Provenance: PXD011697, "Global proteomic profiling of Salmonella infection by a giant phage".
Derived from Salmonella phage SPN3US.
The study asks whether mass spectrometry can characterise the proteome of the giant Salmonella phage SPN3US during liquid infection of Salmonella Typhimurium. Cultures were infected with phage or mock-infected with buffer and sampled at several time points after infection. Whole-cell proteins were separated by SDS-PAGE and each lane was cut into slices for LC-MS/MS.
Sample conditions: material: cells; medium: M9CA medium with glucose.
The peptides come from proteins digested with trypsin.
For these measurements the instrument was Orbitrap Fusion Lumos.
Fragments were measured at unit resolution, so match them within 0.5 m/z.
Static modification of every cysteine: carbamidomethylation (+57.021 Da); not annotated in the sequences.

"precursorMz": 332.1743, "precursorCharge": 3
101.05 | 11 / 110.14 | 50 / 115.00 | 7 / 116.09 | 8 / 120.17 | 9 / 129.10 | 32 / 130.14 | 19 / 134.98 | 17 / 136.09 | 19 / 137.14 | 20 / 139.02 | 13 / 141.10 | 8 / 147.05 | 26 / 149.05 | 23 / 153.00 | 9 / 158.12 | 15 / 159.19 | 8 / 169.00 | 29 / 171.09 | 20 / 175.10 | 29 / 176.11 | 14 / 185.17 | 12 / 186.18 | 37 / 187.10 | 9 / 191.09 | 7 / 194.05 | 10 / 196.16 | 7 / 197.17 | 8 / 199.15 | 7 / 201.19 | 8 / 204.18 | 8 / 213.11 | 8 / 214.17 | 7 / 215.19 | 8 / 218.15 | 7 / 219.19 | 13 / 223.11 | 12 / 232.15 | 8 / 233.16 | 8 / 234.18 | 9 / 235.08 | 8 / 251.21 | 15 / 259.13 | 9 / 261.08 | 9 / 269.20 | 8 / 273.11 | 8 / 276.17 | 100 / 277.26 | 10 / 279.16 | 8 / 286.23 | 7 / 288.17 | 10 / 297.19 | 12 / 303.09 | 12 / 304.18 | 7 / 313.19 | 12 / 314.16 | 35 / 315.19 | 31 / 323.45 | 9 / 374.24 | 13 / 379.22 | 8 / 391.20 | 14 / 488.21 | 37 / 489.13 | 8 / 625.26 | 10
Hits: {"AGQIHPDTR": "very strong, 99%"}
Molecular formula: C41H67N15O14 | Theoretical neutral mass: 993.4992 Da | Share of listed intensity explained: 34% | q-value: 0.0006 | Order not shown by the fragments: A1-G2, Q3-I4
Peaks accounted for: a(2) at 101.05, immonium H at 110.14, b(2) at 129.10, y(1)-NH3 at 158.12, y(1) at 175.10, y(3)++ at 196.16, y(2)-NH3 at 259.13, y(2) at 276.17, y(5)++ at 313.19, y(3) at 391.20, y(4) at 488.21, y(4) M+1 at 489.13, y(5) at 625.26